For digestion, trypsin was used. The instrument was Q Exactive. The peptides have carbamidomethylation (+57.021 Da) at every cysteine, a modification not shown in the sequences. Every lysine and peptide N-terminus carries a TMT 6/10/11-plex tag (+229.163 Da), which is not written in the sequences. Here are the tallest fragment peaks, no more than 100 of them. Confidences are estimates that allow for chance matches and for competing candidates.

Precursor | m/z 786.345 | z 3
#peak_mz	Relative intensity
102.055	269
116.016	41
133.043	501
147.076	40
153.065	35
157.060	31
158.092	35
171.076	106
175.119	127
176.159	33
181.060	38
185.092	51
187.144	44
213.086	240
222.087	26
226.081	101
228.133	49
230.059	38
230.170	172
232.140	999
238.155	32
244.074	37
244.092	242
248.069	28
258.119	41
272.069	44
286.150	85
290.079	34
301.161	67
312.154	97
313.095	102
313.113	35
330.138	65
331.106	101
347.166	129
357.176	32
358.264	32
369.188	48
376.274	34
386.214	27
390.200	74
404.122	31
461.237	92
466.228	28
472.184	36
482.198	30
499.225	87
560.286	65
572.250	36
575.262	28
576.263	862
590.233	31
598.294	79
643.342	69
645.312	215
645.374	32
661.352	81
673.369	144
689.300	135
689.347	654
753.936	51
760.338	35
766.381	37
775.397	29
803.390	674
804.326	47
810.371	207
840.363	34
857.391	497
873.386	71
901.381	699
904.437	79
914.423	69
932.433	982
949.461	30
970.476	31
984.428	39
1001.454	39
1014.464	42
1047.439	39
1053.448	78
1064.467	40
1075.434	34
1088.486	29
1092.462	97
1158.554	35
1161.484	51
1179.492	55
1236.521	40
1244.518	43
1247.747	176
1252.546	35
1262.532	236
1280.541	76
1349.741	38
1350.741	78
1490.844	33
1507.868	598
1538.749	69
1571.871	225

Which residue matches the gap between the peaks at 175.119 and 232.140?
gap=57.021; residue=glycine (G); residue mass=57.021

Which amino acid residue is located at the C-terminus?
Arginine [R].

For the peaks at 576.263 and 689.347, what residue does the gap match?
Measured gap 113.084 versus residue mass 113.084: a match to leucine or isoleucine (L/I).

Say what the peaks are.
* 102.055 = immonium E
* 133.043 = immonium C(cam)
* 158.092 = y(1)-NH3
* 175.119 = y(1)
* 230.170 = intact tag
* 232.140 = y(2)
* 312.154 = int. PDV
* 357.176 = int. INE
* 390.200 = b(1)
* 404.122 = int. NEC
* 461.237 = b(2)
* 472.184 = int. PDVC
* 576.263 = b(3)
* 661.352 = a(4)
* 689.347 = b(4)
* 775.397 = a(5)
* 803.390 = b(5)
* 904.437 = a(6)
* 914.423 = b(6)-H2O
* 932.433 = b(6)
* 1064.467 = a(7)
* 1075.434 = b(7)-NH3
* 1092.462 = b(7)
* 1161.484 = b(8)-H2O
* 1179.492 = b(8)
* 1252.546 = a(9)
* 1262.532 = b(9)-H2O
* 1280.541 = b(9)

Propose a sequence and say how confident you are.
1) CADINECSTIPDVCM[Oxidation]NGR (confidence 85%)
2) CADINECSTIP[Oxidation]DVCMNGR (confidence 10%)
The fragments leave the site open.

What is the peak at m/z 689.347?
Peak m/z 689.347 -> b(4): the first 4 residues (CADI), charge 1+.